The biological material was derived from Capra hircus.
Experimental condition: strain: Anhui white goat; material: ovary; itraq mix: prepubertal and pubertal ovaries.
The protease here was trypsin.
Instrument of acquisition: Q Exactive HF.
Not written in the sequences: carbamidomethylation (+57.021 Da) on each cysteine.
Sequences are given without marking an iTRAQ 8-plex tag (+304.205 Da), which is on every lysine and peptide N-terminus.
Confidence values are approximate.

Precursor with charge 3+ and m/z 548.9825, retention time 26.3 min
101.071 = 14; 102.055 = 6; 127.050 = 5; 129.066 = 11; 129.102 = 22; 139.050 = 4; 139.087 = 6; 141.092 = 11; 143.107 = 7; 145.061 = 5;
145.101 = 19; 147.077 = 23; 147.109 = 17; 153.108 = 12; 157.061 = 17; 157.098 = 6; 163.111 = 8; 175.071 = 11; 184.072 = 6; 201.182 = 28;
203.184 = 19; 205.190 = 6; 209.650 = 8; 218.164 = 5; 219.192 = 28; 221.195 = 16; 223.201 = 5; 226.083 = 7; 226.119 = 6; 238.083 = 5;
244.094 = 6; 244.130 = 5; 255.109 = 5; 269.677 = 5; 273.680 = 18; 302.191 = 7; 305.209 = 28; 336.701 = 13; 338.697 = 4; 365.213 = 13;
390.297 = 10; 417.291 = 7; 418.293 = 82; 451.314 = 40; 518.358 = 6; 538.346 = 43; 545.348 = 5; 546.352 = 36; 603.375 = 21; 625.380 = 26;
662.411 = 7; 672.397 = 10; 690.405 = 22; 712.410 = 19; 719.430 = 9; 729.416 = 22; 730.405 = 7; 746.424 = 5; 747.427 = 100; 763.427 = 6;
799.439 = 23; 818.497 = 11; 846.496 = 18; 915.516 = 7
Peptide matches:
1. LQGSGVSSSSK	99%
PTMs: only the fixed ones
Chemical formula: C55[13C]14H121N19[15N]2O24
Calculated mass: 1643.9304 Da
Intensity explained: 67%
Bonds covered: 10 of 10
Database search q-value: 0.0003
Protein: AHNAK nucleoprotein (AHNAK, A0A452EQJ4)
Position in protein: 5370-5380
Protein's organism: Capra hircus
Precursor neutral mass: 1643.926 Da
What each peak is:
101.071 = 14 imm. Q; 102.055 = 6 ?; 127.050 = 5 internal GS-H2O; 129.066 = 11 ?; 129.102 = 22 internal GV-CO; 139.050 = 4 ?; 139.087 = 6 ?; 141.092 = 11 ?; 143.107 = 7 ?; 145.061 = 5 internal GS;
145.101 = 19 ?; 147.077 = 23 internal SS-CO; 147.109 = 17 ?; 153.108 = 12 ?; 157.061 = 17 internal SS-H2O; 157.098 = 6 internal GV; 163.111 = 8 ?; 175.071 = 11 internal SS; 184.072 = 6 ?; 201.182 = 28 ?;
203.184 = 19 ?; 205.190 = 6 ?; 209.650 = 8 ?; 218.164 = 5 ?; 219.192 = 28 ?; 221.195 = 16 ?; 223.201 = 5 ?; 226.083 = 7 ?; 226.119 = 6 internal SGV-H2O; 238.083 = 5 ?;
244.094 = 6 ?; 244.130 = 5 internal SGV; 255.109 = 5 ?; 269.677 = 5 y2 2+; 273.680 = 18 ?; 302.191 = 7 ?; 305.209 = 28 intact tag; 336.701 = 13 ?; 338.697 = 4 ?; 365.213 = 13 ?;
390.297 = 10 a1; 417.291 = 7 ?; 418.293 = 82 b1; 451.314 = 40 y1; 518.358 = 6 a2; 538.346 = 43 y2; 545.348 = 5 ?; 546.352 = 36 b2; 603.375 = 21 b3; 625.380 = 26 y3;
662.411 = 7 a4; 672.397 = 10 b4-H2O; 690.405 = 22 b4; 712.410 = 19 y4; 719.430 = 9 a5; 729.416 = 22 b5-H2O; 730.405 = 7 b5-NH3; 746.424 = 5 ?; 747.427 = 100 b5; 763.427 = 6 ?;
799.439 = 23 y5; 818.497 = 11 a6; 846.496 = 18 b6; 915.516 = 7 b7-H2O